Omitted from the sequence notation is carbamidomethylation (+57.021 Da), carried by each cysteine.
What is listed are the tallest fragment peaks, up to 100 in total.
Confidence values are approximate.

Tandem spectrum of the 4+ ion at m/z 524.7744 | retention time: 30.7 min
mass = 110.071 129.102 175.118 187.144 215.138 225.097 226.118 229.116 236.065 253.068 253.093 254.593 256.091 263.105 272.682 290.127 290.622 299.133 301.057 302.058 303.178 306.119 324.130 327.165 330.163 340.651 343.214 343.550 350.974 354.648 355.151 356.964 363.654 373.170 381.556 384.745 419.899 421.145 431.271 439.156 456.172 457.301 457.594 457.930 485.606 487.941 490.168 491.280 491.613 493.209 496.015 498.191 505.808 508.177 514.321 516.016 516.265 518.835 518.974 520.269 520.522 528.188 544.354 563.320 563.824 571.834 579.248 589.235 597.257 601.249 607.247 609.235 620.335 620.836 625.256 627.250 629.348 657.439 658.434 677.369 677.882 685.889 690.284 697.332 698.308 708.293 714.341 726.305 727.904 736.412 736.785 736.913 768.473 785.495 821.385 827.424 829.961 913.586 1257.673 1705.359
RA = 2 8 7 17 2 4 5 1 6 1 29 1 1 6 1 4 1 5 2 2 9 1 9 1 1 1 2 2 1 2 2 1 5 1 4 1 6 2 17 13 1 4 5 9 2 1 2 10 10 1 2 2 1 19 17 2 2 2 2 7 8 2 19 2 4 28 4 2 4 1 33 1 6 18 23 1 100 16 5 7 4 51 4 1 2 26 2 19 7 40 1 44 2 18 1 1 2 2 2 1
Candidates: {"DHADSVTIDDNKQILKQR": "near certain, 99%"}
Modified residues: none; Molecular formula: C87H146N28O32; Calculated monoisotopic mass: 2095.0658 Da; Mass error: +1.3 ppm; Explained intensity: 87%; Source protein: Kinesin-like protein KIF6 (KIF6, Q6ZMV9); Species: Homo sapiens; Neutral mass: 2095.068 Da
Peak assignments: y10²⁺ at 629.348, y11²⁺ at 685.889, y12²⁺ 13C at 736.913, y12²⁺ at 736.412, b6-H2O at 607.247, b2 at 253.093, y9²⁺ at 571.834, b7-H2O at 708.293, b6 at 625.256, y4 at 544.354, b5-H2O at 508.177, b7 at 726.305, y6 at 785.495, y10-NH3²⁺ at 620.836, y3 at 431.271, y8²⁺ at 514.321, internal TI-CO at 187.144, y5 at 657.439, b4 at 439.156, y12³⁺ 13C at 491.613, y12³⁺ at 491.280, y11³⁺ 13C at 457.930, b3 at 324.130, y2 at 303.178, precursor-NH3⁴⁺ at 520.522, y12-NH3²⁺ at 727.904, precursor-H2O⁴⁺ at 520.269, y11-NH3²⁺ at 677.369, y1 at 175.118, y10³⁺ at 419.899, y10-H2O²⁺ at 620.335, y11³⁺ at 457.594, b7²⁺ at 363.654, a6 at 597.257, a2 at 225.097, y9³⁺ at 381.556, y7²⁺ at 457.301, a7 at 698.308, y6-NH3 at 768.473, y17⁴⁺ at 496.015, y10 at 1257.673, imm(H) at 110.071, internal TI at 215.138, y9-NH3²⁺ at 563.320, b7-H2O²⁺ at 354.648, y7 at 913.586, y8³⁺ at 343.214, b4-H2O at 421.145, b8-H2O at 821.385, y8-NH3²⁺ at 505.808, b3-H2O at 306.119, internal TID at 330.163, b5-H2O²⁺ at 254.593, internal ID at 229.116, internal ADSV at 373.170, y4²⁺ at 272.682

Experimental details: The sample is from Homo sapiens. The protease used was trypsin. Precursors were fragmented using HCD.